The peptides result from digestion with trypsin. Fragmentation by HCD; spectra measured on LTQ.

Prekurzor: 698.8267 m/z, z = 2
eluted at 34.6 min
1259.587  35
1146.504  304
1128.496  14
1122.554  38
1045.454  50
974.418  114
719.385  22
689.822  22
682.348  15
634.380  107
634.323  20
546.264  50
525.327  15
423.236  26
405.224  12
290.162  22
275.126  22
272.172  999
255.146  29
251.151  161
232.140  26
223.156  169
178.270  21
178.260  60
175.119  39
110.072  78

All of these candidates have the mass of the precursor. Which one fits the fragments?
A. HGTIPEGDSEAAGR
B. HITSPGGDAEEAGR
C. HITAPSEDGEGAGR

Answer: C

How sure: confident
Fragment ions: H immonium (110.07) | y1 (175.12) | a2 (223.16) | y2 (232.14) | b2 (251.15) | b4-H2O (405.22) | b4 (423.24) | y6 (546.26) | precursor-H2O^2+ (689.82) | y10 (974.42) | y11 (1045.45) | y12-H2O (1128.50) | y12 (1146.50) | y13 (1259.59)